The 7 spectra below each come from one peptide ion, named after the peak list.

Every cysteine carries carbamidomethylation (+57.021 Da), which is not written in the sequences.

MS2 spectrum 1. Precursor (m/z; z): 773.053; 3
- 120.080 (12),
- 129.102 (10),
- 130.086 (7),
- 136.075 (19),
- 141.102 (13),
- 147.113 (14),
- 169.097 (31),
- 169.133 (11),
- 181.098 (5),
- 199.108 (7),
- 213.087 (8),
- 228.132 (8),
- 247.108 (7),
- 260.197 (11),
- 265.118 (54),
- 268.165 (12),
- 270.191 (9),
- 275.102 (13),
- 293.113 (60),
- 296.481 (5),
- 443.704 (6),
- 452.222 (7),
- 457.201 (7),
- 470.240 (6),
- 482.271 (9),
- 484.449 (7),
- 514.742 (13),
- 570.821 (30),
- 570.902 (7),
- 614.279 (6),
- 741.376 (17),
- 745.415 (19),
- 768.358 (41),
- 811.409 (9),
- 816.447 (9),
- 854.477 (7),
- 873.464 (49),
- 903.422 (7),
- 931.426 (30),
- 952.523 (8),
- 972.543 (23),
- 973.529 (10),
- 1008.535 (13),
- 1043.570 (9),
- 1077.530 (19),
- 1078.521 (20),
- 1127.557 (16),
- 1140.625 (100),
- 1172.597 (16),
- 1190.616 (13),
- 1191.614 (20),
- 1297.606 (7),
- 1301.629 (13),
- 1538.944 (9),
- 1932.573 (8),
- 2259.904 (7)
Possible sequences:
  LRPDGNDYPVIGMDNEALSIK (prob. 90%)
Bond coverage: 9 of 20; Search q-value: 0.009
Labelled peaks: 147.113 is y1, 260.197 is y2, 1077.530 is y10, 1190.616 is y11, 270.191 is b2, 482.271 is b4, 768.358 is b7, 931.426 is b8, 514.742 is b9++, 1127.557 is b10, 129.102 is y1-H2O, 130.086 is y1-NH3, 1172.597 is y11-H2O, 136.075 is imm. Y

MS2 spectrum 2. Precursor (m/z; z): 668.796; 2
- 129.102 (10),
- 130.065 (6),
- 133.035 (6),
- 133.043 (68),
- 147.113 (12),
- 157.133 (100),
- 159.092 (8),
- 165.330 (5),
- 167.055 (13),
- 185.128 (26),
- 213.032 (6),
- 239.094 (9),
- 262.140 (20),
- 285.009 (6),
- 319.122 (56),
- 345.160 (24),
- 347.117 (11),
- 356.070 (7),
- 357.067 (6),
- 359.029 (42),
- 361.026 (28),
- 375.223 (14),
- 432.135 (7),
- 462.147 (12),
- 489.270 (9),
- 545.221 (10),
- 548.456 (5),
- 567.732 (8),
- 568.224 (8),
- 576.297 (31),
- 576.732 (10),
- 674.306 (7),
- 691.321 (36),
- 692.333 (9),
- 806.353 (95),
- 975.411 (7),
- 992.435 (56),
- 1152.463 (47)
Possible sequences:
  AICWDDSNLDK (prob. 99%)
Bond coverage: 9 of 10; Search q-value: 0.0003
Labelled peaks: 147.113 is y1, 262.140 is y2, 375.223 is y3, 489.270 is y4, 576.297 is y5, 691.321 is y6, 806.353 is y7, 992.435 is y8, 1152.463 is y9, 576.732 is y9++, 185.128 is b2, 345.160 is b3, 129.102 is y1-H2O, 674.306 is y6-NH3, 975.411 is y8-NH3, 567.732 is y9-H2O++, 568.224 is y9-NH3++, 157.133 is a2, 319.122 is int(CW-CO), 347.117 is int(CW), 432.135 is int(DDSN), 462.147 is int(CWD), 133.043 is imm. C(cam), 159.092 is imm. W

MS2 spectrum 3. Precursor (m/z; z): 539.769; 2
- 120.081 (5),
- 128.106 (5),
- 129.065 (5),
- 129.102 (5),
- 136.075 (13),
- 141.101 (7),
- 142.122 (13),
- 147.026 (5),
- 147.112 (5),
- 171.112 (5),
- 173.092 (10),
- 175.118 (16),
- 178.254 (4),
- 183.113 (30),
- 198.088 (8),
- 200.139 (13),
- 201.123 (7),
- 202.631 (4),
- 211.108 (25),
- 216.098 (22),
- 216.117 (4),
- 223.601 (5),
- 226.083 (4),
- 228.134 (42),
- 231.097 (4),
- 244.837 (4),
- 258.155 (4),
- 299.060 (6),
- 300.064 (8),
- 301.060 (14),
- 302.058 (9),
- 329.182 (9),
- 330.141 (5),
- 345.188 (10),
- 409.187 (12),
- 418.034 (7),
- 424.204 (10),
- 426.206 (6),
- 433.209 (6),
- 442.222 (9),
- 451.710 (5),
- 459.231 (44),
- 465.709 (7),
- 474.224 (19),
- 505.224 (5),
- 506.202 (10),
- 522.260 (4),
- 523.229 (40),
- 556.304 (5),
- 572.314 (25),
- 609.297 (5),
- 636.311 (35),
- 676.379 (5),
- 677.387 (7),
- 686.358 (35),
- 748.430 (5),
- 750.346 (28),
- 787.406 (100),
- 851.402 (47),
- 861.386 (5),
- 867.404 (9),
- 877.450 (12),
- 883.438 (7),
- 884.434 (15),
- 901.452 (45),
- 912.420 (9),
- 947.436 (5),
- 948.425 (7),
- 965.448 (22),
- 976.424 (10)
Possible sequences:
  INTNINSM[Oxidation]R (prob. 99%)
Bond coverage: 7 of 8; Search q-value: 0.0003
Labelled peaks: 175.118 is y1, 409.187 is y3, 523.229 is y4, 636.311 is y5, 750.346 is y6, 851.402 is y7, 426.206 is y7++, 965.448 is y8, 228.134 is b2, 329.182 is b3, 556.304 is b5, 258.155 is y2-CH4SO, 345.188 is y3-CH4SO, 459.231 is y4-CH4SO, 505.224 is y4-H2O, 506.202 is y4-NH3, 572.314 is y5-CH4SO, 686.358 is y6-CH4SO, 787.406 is y7-CH4SO, 901.452 is y8-CH4SO, 947.436 is y8-H2O, 948.425 is y8-NH3, 474.224 is y8-H2O++, 211.108 is b2-NH3, 200.139 is a2, 330.141 is int(NTN)

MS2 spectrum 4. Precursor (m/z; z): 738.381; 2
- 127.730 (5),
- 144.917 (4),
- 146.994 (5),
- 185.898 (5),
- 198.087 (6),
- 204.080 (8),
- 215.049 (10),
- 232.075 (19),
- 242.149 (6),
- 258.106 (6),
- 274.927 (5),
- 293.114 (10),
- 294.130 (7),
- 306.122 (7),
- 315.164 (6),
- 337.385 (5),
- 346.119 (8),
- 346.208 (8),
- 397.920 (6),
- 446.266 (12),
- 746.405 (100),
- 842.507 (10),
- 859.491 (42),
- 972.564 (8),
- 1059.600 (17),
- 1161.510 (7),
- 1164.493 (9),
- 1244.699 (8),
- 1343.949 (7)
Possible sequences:
  ACGQSIIPTTTGAAK (prob. 90%)
Bond coverage: 6 of 14; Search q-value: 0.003
Labelled peaks: 346.208 is y4, 746.405 is y8, 859.491 is y9, 972.564 is y10, 1059.600 is y11, 1244.699 is y13, 232.075 is b2, 204.080 is a2, 346.119 is int(CGQ)

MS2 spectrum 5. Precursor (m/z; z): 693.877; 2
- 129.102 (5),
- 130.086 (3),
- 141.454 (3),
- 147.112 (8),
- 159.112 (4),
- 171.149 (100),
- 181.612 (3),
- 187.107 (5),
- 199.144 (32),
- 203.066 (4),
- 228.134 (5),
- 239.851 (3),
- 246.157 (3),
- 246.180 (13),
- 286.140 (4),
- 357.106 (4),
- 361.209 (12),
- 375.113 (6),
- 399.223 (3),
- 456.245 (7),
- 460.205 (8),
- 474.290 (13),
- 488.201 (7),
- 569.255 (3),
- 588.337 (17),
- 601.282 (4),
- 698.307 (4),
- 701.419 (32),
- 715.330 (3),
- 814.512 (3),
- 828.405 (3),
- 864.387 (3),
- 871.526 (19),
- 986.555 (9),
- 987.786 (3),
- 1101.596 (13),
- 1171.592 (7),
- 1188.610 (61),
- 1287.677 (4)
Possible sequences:
  VVSDDGILNLDVK (prob. 99%)
Bond coverage: 12 of 12; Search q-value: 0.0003
Labelled peaks: 147.112 is y1, 246.180 is y2, 361.209 is y3, 474.290 is y4, 588.337 is y5, 701.419 is y6, 814.512 is y7, 871.526 is y8, 986.555 is y9, 1101.596 is y10, 1188.610 is y11, 1287.677 is y12, 199.144 is b2, 129.102 is y1-H2O, 130.086 is y1-NH3, 1171.592 is y11-NH3, 171.149 is a2, 159.112 is int(VS-CO), 187.107 is int(VS), 203.066 is int(SD), 228.134 is int(LN), 286.140 is int(DGI), 375.113 is int(SDDG), 399.223 is int(DGIL), 456.245 is int(LNLD)

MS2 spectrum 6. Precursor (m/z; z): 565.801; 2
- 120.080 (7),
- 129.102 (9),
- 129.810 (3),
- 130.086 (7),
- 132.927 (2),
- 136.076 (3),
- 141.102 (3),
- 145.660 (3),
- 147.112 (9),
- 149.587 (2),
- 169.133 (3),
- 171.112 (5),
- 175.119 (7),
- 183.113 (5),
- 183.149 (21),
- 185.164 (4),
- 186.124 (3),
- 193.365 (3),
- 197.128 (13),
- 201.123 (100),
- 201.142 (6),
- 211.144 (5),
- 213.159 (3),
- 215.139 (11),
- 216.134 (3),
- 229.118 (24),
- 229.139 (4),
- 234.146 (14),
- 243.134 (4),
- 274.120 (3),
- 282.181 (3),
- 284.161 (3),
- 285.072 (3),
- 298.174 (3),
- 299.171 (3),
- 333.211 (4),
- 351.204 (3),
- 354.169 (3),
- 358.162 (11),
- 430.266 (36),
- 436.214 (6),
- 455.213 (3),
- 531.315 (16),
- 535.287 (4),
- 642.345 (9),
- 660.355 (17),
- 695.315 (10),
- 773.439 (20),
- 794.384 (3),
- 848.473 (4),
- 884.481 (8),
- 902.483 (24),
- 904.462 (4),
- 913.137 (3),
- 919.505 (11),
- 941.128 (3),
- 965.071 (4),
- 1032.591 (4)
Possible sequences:
  DIEIETPVSK (prob. 99%)
Bond coverage: 8 of 9; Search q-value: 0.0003
Labelled peaks: 147.112 is y1, 234.146 is y2, 333.211 is y3, 430.266 is y4, 531.315 is y5, 660.355 is y6, 773.439 is y7, 902.483 is y8, 229.118 is b2, 358.162 is b3, 129.102 is y1-H2O, 130.086 is y1-NH3, 216.134 is y2-H2O, 642.345 is y6-H2O, 884.481 is y8-H2O, 201.123 is a2, 169.133 is int(PV-CO), 197.128 is int(PV), 215.139 is int(IE-CO), 243.134 is int(IE), 284.161 is int(PVS), 298.174 is int(TPV)

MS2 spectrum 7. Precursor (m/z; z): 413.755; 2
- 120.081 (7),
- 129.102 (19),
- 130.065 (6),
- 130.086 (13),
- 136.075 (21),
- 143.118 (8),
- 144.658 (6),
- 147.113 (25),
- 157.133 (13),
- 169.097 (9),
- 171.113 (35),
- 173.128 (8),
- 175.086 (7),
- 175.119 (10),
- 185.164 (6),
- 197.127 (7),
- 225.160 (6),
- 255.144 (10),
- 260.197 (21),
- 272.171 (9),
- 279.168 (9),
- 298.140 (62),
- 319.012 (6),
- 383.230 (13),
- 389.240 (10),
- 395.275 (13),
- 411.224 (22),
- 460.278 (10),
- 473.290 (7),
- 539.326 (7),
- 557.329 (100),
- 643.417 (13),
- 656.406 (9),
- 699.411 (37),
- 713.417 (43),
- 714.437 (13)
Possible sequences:
  IGVPAEIK (prob. 99%)
Bond coverage: 7 of 7; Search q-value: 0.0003
Labelled peaks: 147.113 is y1, 260.197 is y2, 389.240 is y3, 460.278 is y4, 557.329 is y5, 279.168 is y5++, 713.417 is y7, 171.113 is b2, 129.102 is y1-H2O, 130.086 is y1-NH3, 143.118 is a2, 169.097 is int(PA), 197.127 is int(VP), 298.140 is int(PAE), 411.224 is int(PAEI)

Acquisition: Digestion was done with trypsin. Fragmentation by HCD; spectra measured on Q Exactive HF.